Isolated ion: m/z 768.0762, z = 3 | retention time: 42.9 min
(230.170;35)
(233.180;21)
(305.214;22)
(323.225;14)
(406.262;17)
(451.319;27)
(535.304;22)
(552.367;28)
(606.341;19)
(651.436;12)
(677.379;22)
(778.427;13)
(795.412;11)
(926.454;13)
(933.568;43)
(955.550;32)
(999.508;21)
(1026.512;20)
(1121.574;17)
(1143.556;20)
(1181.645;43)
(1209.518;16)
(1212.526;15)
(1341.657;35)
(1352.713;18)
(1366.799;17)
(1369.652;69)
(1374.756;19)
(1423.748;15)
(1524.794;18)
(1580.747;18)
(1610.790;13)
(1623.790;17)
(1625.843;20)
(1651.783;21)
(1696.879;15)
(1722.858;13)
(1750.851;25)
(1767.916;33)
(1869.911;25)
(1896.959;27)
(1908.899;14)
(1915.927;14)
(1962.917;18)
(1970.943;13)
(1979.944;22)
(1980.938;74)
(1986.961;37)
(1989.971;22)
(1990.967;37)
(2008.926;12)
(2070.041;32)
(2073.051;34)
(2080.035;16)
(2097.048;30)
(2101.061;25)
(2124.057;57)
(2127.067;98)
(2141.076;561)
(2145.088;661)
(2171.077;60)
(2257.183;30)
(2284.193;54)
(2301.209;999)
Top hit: (+304.21)-TEAATTAGNPEPNAVTK(+304.21) and a sodium ion in place of a proton (+21.982 Da), position not fixed by the fragments (tentative, 40%); else another sequence or form (tentative, 60%)
Measured neutral mass: 2301.207 Da
Peaks accounted for: {"y1": 451.32, "y2": 552.37, "y3": 651.44, "y6": 933.57, "y8": 1181.65, "y10": 1352.71, "y11": 1423.75, "y12": 1524.79, "y13": 1625.84, "y14": 1696.88, "y15": 1767.92, "y16": 1896.96, "b1": 406.26, "b2": 535.30, "b3": 606.34, "b4": 677.38, "b5": 778.43, "b9": 1121.57, "b11": 1369.65, "b13": 1580.75, "b14": 1651.78, "b15": 1750.85, "a11": 1341.66, "a14": 1623.79, "a15": 1722.86, "intact tag": 305.21}

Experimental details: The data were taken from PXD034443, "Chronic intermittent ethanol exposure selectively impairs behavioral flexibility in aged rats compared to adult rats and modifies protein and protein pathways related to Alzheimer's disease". The biological source of the sample is Rattus norvegicus. Sample conditions: material: hippocampus; time: aged (70 weeks old at start); tmt mix: ethanol gavage and water gavage rats; fraction: 18. The protease used was trypsin. Instrument used: Q Exactive HF.